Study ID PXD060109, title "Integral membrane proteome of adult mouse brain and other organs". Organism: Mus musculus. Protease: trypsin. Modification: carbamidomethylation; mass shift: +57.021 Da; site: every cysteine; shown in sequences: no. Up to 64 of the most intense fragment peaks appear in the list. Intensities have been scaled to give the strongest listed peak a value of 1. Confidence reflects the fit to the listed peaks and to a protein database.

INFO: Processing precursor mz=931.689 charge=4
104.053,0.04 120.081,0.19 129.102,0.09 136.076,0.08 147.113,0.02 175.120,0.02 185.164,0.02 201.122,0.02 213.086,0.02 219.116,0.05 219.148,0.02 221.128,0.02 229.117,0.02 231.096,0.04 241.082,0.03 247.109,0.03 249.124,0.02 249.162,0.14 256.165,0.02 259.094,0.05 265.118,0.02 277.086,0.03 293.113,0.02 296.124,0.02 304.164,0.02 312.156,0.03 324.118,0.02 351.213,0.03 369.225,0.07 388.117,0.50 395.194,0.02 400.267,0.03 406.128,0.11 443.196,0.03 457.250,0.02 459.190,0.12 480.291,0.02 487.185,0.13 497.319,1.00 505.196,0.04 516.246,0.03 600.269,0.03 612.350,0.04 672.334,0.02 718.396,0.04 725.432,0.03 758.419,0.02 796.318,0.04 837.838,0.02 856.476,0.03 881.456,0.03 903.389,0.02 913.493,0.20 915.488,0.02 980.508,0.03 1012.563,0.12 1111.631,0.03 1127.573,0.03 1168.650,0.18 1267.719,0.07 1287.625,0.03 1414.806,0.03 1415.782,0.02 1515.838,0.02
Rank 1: EEM[Oxidation]VLDDSAKFM[Oxidation]EYEMDLTFVGVVGMLDPPRK - 50%; else EEM[Oxidation]VLDDSAKFMEYEM[Oxidation]DLTFVGVVGMLDPPRK - 50%
Source protein: Sarcoplasmic/endoplasmic reticulum calcium ATPase 1 (Atp2a1, Q8R429)
Matched peaks (best match): immonium M = 104.053 | immonium F = 120.081 | y1-H2O = 129.102 | immonium Y = 136.076 | y1 = 147.113 | LD-CO internal = 201.122 | DP internal = 213.086 | M[Oxidation]V-CO internal = 219.116 | TF-CO internal = 221.128 | LD internal = 229.117 | a2 = 231.096 | b2-H2O = 241.082 | M[Oxidation]V internal = 247.109 | TF internal = 249.124 | y4++ = 249.162 | VGV internal = 256.165 | b2 = 259.094 | EY-CO internal = 265.118 | EM[Oxidation] internal = 277.086 | EY internal = 293.113 | FVG internal = 304.164 | PPR internal = 351.213 | b3-H2O = 388.117 | y3 = 400.267 | b3 = 406.128 | y8++ = 457.250 | y4-NH3 = 480.291 | b4-H2O = 487.185 | y4 = 497.319 | b4 = 505.196 | b5-H2O = 600.269 | y5 = 612.350 | y6 = 725.432 | y14++ = 758.419 | y7 = 856.476 | y8 = 913.493 | y9 = 1012.563 | y10 = 1111.631 | y11 = 1168.650 | y12 = 1267.719 | y14 = 1515.838